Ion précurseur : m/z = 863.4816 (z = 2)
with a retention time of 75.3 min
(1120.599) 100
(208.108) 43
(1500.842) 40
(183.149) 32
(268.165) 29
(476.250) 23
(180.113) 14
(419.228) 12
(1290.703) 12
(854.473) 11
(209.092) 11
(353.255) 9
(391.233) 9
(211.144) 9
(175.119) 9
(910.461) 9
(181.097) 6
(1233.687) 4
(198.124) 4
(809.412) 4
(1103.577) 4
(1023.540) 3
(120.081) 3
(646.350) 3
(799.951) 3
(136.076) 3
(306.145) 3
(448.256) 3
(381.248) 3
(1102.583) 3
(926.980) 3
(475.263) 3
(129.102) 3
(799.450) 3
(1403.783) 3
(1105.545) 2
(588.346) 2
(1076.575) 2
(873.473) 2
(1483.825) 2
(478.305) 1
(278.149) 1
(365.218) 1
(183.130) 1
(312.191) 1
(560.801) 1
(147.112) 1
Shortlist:
- QPPIGIPLTYTQLER (99%)
Mods: none
Formula: C79H128N20O23
Error: +1.5 ppm
Explained intensity: 87%
Cleavages seen: 11 of 14
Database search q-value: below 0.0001
Source protein: Vacuolar protein sorting-associated protein 16 homolog (DPMN_074824, A0A9D3YFQ0)
Protein positions: 418-432
Protein's organism: Dreissena polymorpha
Neutral mass: 1724.949 Da
Stretches of unproven order: T11-E14
Ion assignments:
175.119 y1
646.350 y5
809.412 y6
910.461 y7
1023.540 y8
1120.599 y9
560.801 y9(2+)
1233.687 y10
1290.703 y11
1403.783 y12
1500.842 y13
799.450 y14(2+)
1102.583 y9-18
1103.577 y9-17
1483.825 y13-17
208.108 b2-18
209.092 b2-17
306.145 b3-17
419.228 b4-17
475.263 b5-18
476.250 b5-17
588.346 b6-18
198.124 a2
854.473 precursor-18(2+)
183.149 int(PI-28)
211.144 int(PI)
268.165 int(PIG)
312.191 int(PLT)
365.218 int(PPIG)
381.248 int(PIGI)
478.305 int(PPIGI)
136.076 immonium Y
799.951 y14(2+) isotope

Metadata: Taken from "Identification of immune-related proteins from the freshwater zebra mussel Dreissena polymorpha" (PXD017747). In terms of species, the sample is from Dreissena polymorpha. The protease here was trypsin. The data come from Q Exactive HF.